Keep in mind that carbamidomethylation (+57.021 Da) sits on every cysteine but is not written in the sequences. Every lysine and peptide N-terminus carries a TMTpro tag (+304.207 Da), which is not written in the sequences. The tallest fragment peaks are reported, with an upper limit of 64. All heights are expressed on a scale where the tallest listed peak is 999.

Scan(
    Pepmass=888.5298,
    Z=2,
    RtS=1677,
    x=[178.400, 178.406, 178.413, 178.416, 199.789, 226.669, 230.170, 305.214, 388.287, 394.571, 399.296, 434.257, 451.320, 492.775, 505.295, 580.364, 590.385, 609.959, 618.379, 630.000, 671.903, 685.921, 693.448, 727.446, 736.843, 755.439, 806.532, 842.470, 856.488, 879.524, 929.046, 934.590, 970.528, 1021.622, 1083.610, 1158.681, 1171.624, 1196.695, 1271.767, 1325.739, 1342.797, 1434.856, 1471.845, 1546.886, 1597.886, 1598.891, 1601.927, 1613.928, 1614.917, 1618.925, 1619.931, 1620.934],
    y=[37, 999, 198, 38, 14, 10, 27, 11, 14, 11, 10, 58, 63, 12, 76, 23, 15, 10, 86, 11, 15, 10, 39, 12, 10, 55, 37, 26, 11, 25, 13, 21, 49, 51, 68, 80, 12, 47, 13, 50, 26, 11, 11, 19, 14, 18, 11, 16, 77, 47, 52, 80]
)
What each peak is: intact tag (305.214); b1 (434.257); y1 (451.320); b2 (505.295); y2 (580.364); a3 (590.385); b3 (618.379); y9(2+) (671.903); y3 (693.448); a4 (727.446); b4 (755.439); y4 (806.532); b5 (842.470); parent-H2O(2+) (879.524); y5 (934.590); b6 (970.528); y6 (1021.622); b7 (1083.610); y7 (1158.681); b8 (1196.695); y8 (1271.767); b9 (1325.739); y9 (1342.797)
Putative peptide: EAIHSQLLEK
Match confidence: 99%
Calculated mass: 1775.0438 Da; Backbone bonds with an ion: 9 of 9; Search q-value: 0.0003; From protein: Prefoldin subunit 1 (PFDN1, O60925); Residues: 74-83; Species: Homo sapiens; Stretches of unproven order: none

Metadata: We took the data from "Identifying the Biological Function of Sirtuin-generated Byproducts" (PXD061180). Sample: Homo sapiens. The sample: strain: HCT116; material: cell lysate; extract: soluble fraction after 48-58 °C heat gradient; multiplexed treatments: water control, O-acetyl-ADP-ribose, ADP-ribose, nicotinamide, NAD, AMP (1 mM each). Digestion enzyme: trypsin. Fragmentation by HCD; spectra measured on Orbitrap Fusion Lumos.